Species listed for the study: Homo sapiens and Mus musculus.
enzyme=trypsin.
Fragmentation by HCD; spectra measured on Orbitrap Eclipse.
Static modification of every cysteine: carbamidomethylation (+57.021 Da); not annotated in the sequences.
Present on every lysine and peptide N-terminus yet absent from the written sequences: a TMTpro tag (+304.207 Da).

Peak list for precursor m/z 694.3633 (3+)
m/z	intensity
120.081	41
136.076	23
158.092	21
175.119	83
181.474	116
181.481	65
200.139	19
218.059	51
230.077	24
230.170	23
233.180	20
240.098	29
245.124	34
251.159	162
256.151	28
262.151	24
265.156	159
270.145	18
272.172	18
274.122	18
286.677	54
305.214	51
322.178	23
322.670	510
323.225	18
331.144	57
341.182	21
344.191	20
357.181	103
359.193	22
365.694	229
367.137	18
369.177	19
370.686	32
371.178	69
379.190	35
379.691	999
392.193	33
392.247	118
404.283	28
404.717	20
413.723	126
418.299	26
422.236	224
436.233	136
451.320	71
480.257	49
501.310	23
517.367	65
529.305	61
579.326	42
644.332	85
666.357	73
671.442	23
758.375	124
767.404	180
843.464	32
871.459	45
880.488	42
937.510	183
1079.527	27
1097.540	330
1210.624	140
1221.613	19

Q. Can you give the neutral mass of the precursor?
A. Using (m/z − 1.00728) × 3, the mass is 2080.068 Da.

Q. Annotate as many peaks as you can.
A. 175.119 -> y1 +R | 262.151 -> y2 +S | 480.257 -> y4 +AF | 579.326 -> y5 +V | 666.357 -> y6 +S | 767.404 -> y7 +T | 880.488 -> y8 +I | 937.510 -> y9 +G | 1097.540 -> y10 +C | 1210.624 -> y11 +I | 392.247 -> b1 +S | 529.305 -> b2 +H | 265.156 -> b2²⁺ | 644.332 -> b3 +D | 322.670 -> b3²⁺ | 758.375 -> b4 +N | 379.691 -> b4²⁺ | 871.459 -> b5 +I | 436.233 -> b5²⁺ | 158.092 -> y1-NH3 | 245.124 -> y2-NH3 | 392.193 -> y3-NH3 | 1079.527 -> y10-H2O | 256.151 -> b2-H2O²⁺ | 370.686 -> b4-H2O²⁺ | 371.178 -> b4-NH3²⁺ | 501.310 -> a2 | 843.464 -> a5 | 218.059 -> CG internal | 230.077 -> DN internal | 274.122 -> IC internal | 331.144 -> ICG internal | 359.193 -> GITS internal | 367.137 -> HDN internal | 120.081 -> imm. F | 305.214 -> intact tag

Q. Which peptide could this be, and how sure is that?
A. SHDNIICGITSVAFSR (0.99)

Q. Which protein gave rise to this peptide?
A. Guanine nucleotide-binding protein G(I)/G(S)/G(T) subunit beta-2 (GNB2, P62879, Homo sapiens), residues 265 to 280 (not unique: other genes encoding it, 1).

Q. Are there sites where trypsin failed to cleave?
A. No missed cleavages.

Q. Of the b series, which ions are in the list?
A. b1, b2, b3, b4 and b5.

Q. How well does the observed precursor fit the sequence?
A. Since the calculated m/z is 694.3638, the error works out to -0.7 ppm.